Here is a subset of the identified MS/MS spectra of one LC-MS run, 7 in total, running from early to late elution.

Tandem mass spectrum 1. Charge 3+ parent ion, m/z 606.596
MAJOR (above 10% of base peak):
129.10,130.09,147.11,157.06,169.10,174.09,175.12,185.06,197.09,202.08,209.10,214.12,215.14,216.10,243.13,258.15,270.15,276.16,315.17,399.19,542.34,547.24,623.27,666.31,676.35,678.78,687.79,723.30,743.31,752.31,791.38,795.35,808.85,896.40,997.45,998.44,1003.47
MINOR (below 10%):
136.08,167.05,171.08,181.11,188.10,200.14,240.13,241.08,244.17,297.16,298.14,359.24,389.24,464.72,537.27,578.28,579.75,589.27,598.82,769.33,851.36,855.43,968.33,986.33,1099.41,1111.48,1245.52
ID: SNLEESDDHDGTEIEK (very high)
Elemental formula: C72H112N20O35; Matched intensity: 53%; Bonds covered: 11 of 15; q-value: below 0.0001; Precursor neutral mass: 1816.766 Da; Order not fixed by the main ion series: S1-N2, G11-E13
What each peak is: 129.10 (y1-18), 130.09 (y1-17), 147.11 (y1), 174.09 (a2), 185.06 (b2-17), 202.08 (b2), 215.14 (LE-28 internal), 243.13 (LE internal), 258.15 (y2-18), 276.16 (y2), 297.16 (b3-18), 298.14 (b3-17), 315.17 (b3), 389.24 (y3), 464.72 (y8^2), 579.75 (y10^2), 623.27 (y11^2), 676.35 (y6), 678.78 (y12-18^2), 687.79 (y12^2), 743.31 (y13-18^2), 752.31 (y13^2), 791.38 (y7), 808.85 (y14^2), 1245.52 (y11)

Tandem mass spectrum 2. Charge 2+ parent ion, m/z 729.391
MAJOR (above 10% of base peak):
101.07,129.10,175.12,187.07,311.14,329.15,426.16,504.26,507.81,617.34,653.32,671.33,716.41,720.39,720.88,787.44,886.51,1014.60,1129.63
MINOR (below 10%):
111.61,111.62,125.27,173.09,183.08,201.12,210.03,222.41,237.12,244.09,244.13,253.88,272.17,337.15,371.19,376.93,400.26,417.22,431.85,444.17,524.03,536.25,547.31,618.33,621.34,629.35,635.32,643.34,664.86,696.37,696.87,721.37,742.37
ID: EAQDKVAVLSQNR (very high)
Elemental formula: C60H104N20O22; Matched intensity: 75%; Bonds covered: 11 of 12; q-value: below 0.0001; Precursor neutral mass: 1456.767 Da; Order not fixed by the main ion series: Q11-N12
What each peak is: 101.07 (Imm-Q), 173.09 (a2), 175.12 (y1), 183.08 (b2-18), 201.12 (LS internal), 244.09 (QD internal), 244.13 (DK internal), 311.14 (b3-18), 329.15 (b3), 417.22 (y3), 426.16 (b4-18), 444.17 (b4), 504.26 (y4), 507.81 (y9^2), 617.34 (y5), 629.35 (y11^2), 643.34 (a6), 653.32 (b6-18), 664.86 (y12^2), 671.33 (b6), 716.41 (y6), 720.39 (precursor-18^2), 720.88 (precursor-17^2), 742.37 (b7), 787.44 (y7), 886.51 (y8), 1014.60 (y9), 1129.63 (y10)

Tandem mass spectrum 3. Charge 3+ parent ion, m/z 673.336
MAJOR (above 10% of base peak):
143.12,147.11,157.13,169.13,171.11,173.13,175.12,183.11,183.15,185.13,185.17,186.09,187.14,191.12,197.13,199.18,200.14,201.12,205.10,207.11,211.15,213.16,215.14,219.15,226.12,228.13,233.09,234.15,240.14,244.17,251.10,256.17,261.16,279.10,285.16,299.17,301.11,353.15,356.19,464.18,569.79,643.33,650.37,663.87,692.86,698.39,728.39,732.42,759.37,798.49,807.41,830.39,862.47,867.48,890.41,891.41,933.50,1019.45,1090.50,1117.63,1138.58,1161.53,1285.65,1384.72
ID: YDGQVAVFGSDFQEKLSK (very high)
Elemental formula: C91H136N22O30; Matched intensity: 31%; Bonds covered: 8 of 17; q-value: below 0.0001; Precursor neutral mass: 2016.986 Da; Order not fixed by the main ion series: Y1-D2, G3-Q4, G9-L16
What each peak is: 147.11 (y1), 234.15 (y2), 251.10 (a2), 279.10 (b2), 285.16 (GQV internal), 299.17 (QVA internal), 301.11 (DGQ internal), 356.19 (GQVA internal), 464.18 (b4), 569.79 (y10^2), 643.33 (y11^2), 692.86 (y12^2), 728.39 (y13^2), 862.47 (y7-17), 1138.58 (y10), 1285.65 (y11), 1384.72 (y12)

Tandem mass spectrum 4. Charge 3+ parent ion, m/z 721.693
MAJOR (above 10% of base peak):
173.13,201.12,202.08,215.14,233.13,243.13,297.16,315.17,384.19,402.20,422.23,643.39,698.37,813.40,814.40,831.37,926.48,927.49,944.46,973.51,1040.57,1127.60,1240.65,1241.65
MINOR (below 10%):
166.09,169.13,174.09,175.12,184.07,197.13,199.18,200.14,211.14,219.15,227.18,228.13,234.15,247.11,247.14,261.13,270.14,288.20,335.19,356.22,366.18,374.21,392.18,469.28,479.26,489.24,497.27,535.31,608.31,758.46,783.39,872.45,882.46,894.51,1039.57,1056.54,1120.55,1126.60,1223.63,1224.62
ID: M(ox)LLDPMGGIVM(ox)TNDGNAILR (high)
Elemental formula: C90H155N25O30S3; Matched intensity: 15%; Bonds covered: 11 of 19; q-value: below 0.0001; Precursor neutral mass: 2162.057 Da; Order not fixed by the main ion series: M1-L2, P5-G8, N13-D14, G15-I18
What each peak is: 175.12 (y1), 197.13 (b2-64), 233.13 (a2), 261.13 (b2), 288.20 (y2), 374.21 (b3), 489.24 (b4), 643.39 (y6), 831.37 (b8), 872.45 (y8), 944.46 (b9), 973.51 (y9), 1056.54 (y10-64), 1120.55 (y10)

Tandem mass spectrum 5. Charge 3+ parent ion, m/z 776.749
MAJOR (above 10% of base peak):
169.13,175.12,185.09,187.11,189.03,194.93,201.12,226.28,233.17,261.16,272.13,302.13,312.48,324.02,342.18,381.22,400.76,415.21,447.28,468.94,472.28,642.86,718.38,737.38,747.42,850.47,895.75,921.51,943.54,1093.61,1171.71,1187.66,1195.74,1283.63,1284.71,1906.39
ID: SVDLVSSVEGAPPFPVSLSWVR (high)
Elemental formula: C107H166N26O32; Matched intensity: 43%; Bonds covered: 8 of 21; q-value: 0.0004; Precursor neutral mass: 2327.225 Da; Order not fixed by the main ion series: S1-V2, V5-A11, P13-F14, P15-V16, S17-V21
What each peak is: 175.12 (y1), 187.11 (b2), 201.12 (SL internal), 302.13 (b3), 415.21 (b4), 472.28 (y8^2), 642.86 (y11^2), 747.42 (y6), 943.54 (y8), 1187.66 (y10), 1284.71 (y11)

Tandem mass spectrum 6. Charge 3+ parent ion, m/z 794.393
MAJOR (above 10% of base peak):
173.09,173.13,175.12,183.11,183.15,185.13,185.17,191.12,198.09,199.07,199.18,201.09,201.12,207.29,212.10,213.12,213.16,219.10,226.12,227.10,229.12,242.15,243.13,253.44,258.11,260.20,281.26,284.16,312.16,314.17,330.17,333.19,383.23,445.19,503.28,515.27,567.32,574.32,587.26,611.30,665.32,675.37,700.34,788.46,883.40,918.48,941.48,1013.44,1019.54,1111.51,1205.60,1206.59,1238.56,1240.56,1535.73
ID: LSEVAEAIQTVEVEVAHMPEAE (high)
Elemental formula: C102H165N25O38S; Matched intensity: 34%; Bonds covered: 9 of 21; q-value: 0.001; Precursor neutral mass: 2380.157 Da; Order not fixed by the main ion series: L1-S2, V4-A7, I8-Q9, T10-V11, V13-E14, V15-M18, P19-E20, A21-E22
What each peak is: 173.13 (a2), 183.11 (b2-18), 201.09 (y2-18), 201.12 (b2), 219.10 (y2), 312.16 (b3-18), 314.17 (EAI internal), 330.17 (b3), 445.19 (y4), 611.30 (b6-18), 700.34 (b7), 883.40 (y8), 941.48 (b9), 1111.51 (y10), 1240.56 (y11)
Probable co-eluting peptide: VLSSMSSELLALETELTAAEGVK, 3+, precursor 793.42. Ions: 213.16 (b2), 503.28 (y5), 574.32 (y6), 675.37 (y7), 788.46 (y8)

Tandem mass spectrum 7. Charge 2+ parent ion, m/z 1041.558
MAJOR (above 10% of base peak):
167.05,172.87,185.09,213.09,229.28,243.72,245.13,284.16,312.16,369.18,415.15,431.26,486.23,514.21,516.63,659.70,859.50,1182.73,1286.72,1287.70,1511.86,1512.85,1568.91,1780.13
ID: SDPDVGPTMPLLAMLLNGLK (high)
Elemental formula: C92H156N22O28S2; Matched intensity: 46%; Bonds covered: 6 of 19; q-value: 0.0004; Precursor neutral mass: 2081.101 Da; Order not fixed by the main ion series: S1-D4, P7-M9, P10-L12, A13-L16, N17-K20
What each peak is: 312.16 (PDV internal), 369.18 (PDVG internal), 415.15 (b4), 431.26 (y4), 514.21 (b5), 859.50 (y8), 1182.73 (y11), 1511.86 (y14), 1568.91 (y15)

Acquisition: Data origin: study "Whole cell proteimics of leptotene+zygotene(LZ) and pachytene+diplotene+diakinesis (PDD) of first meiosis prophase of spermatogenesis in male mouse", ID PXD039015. The sample comes from Mus musculus. Protease used: trypsin. The mass spectrometer used was Q Exactive Plus, with HCD as the fragmentation method.